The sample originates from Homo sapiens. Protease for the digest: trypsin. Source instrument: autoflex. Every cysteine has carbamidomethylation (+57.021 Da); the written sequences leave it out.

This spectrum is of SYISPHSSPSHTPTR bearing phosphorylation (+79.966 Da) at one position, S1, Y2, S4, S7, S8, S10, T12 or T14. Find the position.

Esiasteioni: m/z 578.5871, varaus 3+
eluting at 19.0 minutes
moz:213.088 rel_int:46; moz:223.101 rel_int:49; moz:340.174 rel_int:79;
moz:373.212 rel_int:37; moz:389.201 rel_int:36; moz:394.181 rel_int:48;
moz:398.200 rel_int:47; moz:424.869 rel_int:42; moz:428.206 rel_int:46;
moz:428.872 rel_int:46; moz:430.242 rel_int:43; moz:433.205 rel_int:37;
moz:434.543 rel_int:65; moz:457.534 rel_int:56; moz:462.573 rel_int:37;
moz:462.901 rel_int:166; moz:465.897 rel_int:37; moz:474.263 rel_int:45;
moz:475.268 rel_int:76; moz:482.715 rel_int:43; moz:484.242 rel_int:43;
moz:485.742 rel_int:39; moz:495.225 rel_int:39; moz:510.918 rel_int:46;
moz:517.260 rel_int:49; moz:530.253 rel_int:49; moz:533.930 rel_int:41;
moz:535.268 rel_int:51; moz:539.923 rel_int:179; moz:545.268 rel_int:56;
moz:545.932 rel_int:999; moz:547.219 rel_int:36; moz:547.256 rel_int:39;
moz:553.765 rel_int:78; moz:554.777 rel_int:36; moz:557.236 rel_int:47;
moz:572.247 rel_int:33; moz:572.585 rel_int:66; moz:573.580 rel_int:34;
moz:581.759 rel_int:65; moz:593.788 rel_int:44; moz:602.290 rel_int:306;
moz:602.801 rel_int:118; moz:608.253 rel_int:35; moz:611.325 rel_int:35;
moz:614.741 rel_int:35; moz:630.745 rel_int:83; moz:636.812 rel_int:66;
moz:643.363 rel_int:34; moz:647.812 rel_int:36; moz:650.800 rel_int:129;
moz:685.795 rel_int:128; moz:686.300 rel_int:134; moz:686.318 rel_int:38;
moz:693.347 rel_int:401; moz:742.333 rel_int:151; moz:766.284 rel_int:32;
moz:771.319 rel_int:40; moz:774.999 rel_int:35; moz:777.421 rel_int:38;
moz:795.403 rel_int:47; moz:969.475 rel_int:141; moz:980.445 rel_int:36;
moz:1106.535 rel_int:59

S4 accounts for y(12)²⁺ at 685.795 and y(13)²⁺ at 742.333, which Y2 cannot do. Evidence: y(12)²⁺ at 685.795 and y(13)²⁺ at 742.333. Fits S4. Does not fit S1. There is a fit between y(10)²⁺ at 553.765, y(11)²⁺ at 602.290 and y(9) at 969.475 and S4, and none between y(10)²⁺ at 553.765, y(11)²⁺ at 602.290 and y(9) at 969.475 and S7. The modification is on S4: SYIS[Phospho]PHSSPSHTPTR.

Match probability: 99%
Labelled peaks: 373.212: y(3), 389.201: y(7)-H2O²⁺, 398.200: y(7)²⁺, 433.205: b(4)-H3PO4, 474.263: y(4), 495.225: y(13)³⁺, 530.253: b(5)-H3PO4, 545.932: p-H3PO4³⁺, 553.765: y(10)²⁺, 572.585: p-H2O³⁺, 581.759: b(11)-H3PO4²⁺, 593.788: y(11)-NH3²⁺, 602.290: y(11)²⁺, 611.325: y(5), 630.745: b(11)²⁺, 636.812: y(12)-H3PO4²⁺, 685.795: y(12)²⁺, 686.300: y(12)²⁺ iso1, 693.347: y(13)-H3PO4²⁺, 742.333: y(13)²⁺, 771.319: b(14)-H2O²⁺, 795.403: y(7), 969.475: y(9), 1106.535: y(10)